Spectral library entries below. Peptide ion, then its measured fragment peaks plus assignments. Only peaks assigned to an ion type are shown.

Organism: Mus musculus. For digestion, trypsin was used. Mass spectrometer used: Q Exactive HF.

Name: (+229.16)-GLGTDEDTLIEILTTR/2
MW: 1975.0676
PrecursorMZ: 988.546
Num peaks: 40
112.087 9 imm R-NH3
158.093 11 y1-NH3
175.119 63 y1
203.103 8 internal TT
215.140 20 internal TL
227.175 8 internal LI
230.170 100 intact tag
243.134 20 internal IE
259.140 19 y2-NH3
259.197 20 a1
276.167 13 y2
287.192 77 b1
356.218 11 internal LIE
360.188 13 y3-NH3
372.281 45 a2
377.215 17 y3
400.276 33 b2
457.265 8 internal TLIE
457.299 22 b3
490.299 14 y4
530.352 11 a4
558.347 15 b4
603.383 56 y5
673.373 67 b5
732.426 15 y6
802.414 23 b6
917.443 66 b7
958.596 12 y8
979.536 13 precursor-H2O^2+
1000.481 36 b8-H2O
1018.491 51 b8
1059.643 71 y9
1103.580 13 a9
1113.562 14 b9-H2O
1131.574 61 b9
1174.667 15 y10
1244.662 19 b10
1303.714 40 y11
1373.702 33 b11
1576.810 17 y14
Confidence: 99%

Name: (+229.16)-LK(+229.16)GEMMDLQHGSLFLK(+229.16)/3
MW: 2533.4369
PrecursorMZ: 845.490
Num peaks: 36
101.072 6 imm Q
110.072 79 imm H
120.081 10 imm F
167.093 4 internal HG-CO
195.088 16 internal HG
230.171 90 intact tag
264.109 5 internal HGS-H2O
282.120 7 internal HGS
315.260 7 a1
343.255 10 b1
376.276 60 y1
395.205 4 internal HGSL
443.793 16 b4^2+
489.361 35 y2
509.313 8 b5^2+
515.817 6 y7^2+
574.835 6 b6^2+
632.347 100 b7^2+
636.430 35 y3
688.889 15 b8^2+
700.514 8 b2
749.515 14 y4
752.919 17 b9^2+
757.534 4 b3
836.546 19 y5
849.957 4 b11^2+
858.586 4 a4
886.578 11 b4
893.567 43 y6
1017.622 7 b5
1030.627 12 y7
1148.665 5 b6
1263.686 41 b7
1376.771 8 b8
1476.837 4 a9
1504.831 10 b9
Confidence: 99%

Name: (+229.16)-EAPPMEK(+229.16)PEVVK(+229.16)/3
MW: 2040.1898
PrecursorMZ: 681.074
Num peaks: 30
141.102 5 internal AP-CO
169.097 3 internal AP
227.103 6 internal PE
230.171 100 intact tag
326.172 7 internal PEV
331.218 26 a1
359.213 67 b1
376.276 32 y1
402.255 24 a2
430.251 48 b2
455.196 7 internal PPME
475.345 17 y2
487.309 3 internal EK(+229.16)
527.304 10 b3
574.414 12 y3
579.387 9 y6^2+
621.353 8 b7^2+
703.459 5 y4
709.428 3 y8^2+
715.399 5 internal PMEK(+229.16)
734.402 8 b9^2+
755.399 5 b5
757.955 10 y9^2+
783.935 3 b10^2+
800.509 45 y5
806.482 17 y10^2+
812.457 11 internal PPMEK(+229.16)
842.004 5 y11^2+
856.443 3 a6
884.432 8 b6
Confidence: 99%

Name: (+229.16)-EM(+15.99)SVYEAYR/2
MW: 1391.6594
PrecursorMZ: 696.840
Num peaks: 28
102.056 11 imm E
112.087 10 imm R-NH3
136.076 73 imm Y
158.093 19 y1-NH3
175.119 69 y1
230.170 63 intact tag
321.156 22 y2-NH3
331.218 52 a1
338.183 6 y2
359.213 25 b1
364.151 8 internal YEA
392.193 7 y3-NH3
409.220 40 y3
442.251 7 b2-CH4SO
529.282 21 b3-CH4SO
593.282 7 b3
628.351 41 b4-CH4SO
664.839 100 precursor-CH4SO^2+
692.351 10 b4
701.328 7 y5
791.415 28 b5-CH4SO
800.395 20 y6
855.409 6 b5
887.427 18 y7
920.457 35 b6-CH4SO
970.464 30 y8-CH4SO
984.456 7 b6
991.494 19 b7-CH4SO
Confidence: 99%

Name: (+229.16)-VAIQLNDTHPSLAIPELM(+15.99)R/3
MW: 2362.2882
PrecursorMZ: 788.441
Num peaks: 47
101.072 5 imm Q
110.072 100 imm H
157.097 3 internal PS-CO
158.093 3 y1-NH3
167.082 4 internal PS-H2O
175.119 12 y1
185.092 6 internal PS
211.119 4 internal TH-CO
227.103 9 internal PE
230.077 3 internal ND
230.170 24 intact tag
235.119 6 internal HP
239.114 6 internal TH
242.150 3 internal IQ
280.166 6 internal PSL-H2O
298.176 8 internal PSL
301.244 9 a1
313.187 3 internal AIQ
329.239 18 b1
340.187 6 internal IPE
369.214 16 internal PSLA
371.241 8 y3-CH4SO
372.281 3 a2
400.276 32 b2
482.298 4 internal PSLAI
485.366 5 a3
513.361 36 b3
597.337 25 y5-CH4SO
611.345 4 b9^2+
613.424 5 a4
641.419 46 b4
661.335 5 y5
703.388 3 b11^2+
710.421 7 y6-CH4SO
754.504 16 b5
781.458 12 y7-CH4SO
795.449 4 b13^2+
868.547 7 b6
894.543 7 y8-CH4SO
966.550 3 b7-NH3
981.575 12 y9-CH4SO
983.574 31 b7
1056.627 3 a8
1066.614 7 b8-H2O
1078.628 67 y10-CH4SO
1084.622 10 b8
1142.623 3 y10
Confidence: 85%